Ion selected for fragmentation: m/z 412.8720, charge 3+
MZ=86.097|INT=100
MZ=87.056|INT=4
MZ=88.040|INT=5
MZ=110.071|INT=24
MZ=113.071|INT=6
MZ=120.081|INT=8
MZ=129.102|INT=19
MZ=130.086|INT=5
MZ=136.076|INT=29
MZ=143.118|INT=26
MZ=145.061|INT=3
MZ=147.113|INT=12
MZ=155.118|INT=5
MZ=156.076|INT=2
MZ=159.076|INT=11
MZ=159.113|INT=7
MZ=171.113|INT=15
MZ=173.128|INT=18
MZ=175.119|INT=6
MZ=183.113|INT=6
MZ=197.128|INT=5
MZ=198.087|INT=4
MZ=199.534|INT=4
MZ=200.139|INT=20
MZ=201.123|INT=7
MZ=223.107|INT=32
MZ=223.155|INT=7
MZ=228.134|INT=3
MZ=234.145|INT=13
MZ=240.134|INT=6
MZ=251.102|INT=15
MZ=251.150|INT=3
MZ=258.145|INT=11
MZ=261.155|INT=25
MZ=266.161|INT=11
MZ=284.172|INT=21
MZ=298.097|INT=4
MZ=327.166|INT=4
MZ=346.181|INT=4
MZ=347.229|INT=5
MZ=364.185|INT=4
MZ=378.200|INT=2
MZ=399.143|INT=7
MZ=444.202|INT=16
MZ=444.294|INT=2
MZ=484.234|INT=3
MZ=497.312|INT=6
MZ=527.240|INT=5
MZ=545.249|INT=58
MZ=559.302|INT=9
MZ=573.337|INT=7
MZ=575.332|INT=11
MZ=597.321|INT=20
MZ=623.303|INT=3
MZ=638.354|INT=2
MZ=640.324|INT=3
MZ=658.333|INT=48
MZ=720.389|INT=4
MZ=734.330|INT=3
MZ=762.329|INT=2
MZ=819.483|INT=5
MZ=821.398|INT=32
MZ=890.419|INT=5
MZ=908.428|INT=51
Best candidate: ASGLSYITC(cam)HK
Match confidence: 0.99
Elemental formula: C53H85N15O17S
Precursor error: -2.2 ppm
Explained intensity: 74%
Cleavages seen: 8 of 10
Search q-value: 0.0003
Protein match: LIM domain-containing protein (A0A3Q0KRT5)
Position in protein: 157-167
Stretches of unproven order: A1-S2, G3-L4
Identified fragments: {"86.097": "imm L/I", "110.071": "imm H", "129.102": "y1-H2O", "130.086": "y1-NH3", "136.076": "imm Y", "143.118": "internal GL-CO", "145.061": "internal SG", "147.113": "y1", "159.076": "b2", "171.113": "internal GL", "173.128": "internal LS-CO", "183.113": "internal LS-H2O", "198.087": "b3-H2O", "201.123": "internal LS", "223.107": "internal SY-CO", "240.134": "internal SGL-H2O", "251.102": "internal SY", "258.145": "internal SGL", "266.161": "y2-H2O", "284.172": "y2", "298.097": "internal C(cam)H", "364.185": "internal LSY", "378.200": "internal YIT", "399.143": "internal TC(cam)H", "444.202": "y3", "527.240": "y4-H2O", "545.249": "y4", "640.324": "y5-H2O", "658.333": "y5", "821.398": "y6", "890.419": "y7-H2O", "908.428": "y7"}

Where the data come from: Taxonomy: Schistosoma mansoni. The sample: material: esophageal fragment of adult worm; time: adult, 45 days after mouse infection. Proteins were subjected to digestion with trypsin. Data were collected on Q Exactive HF.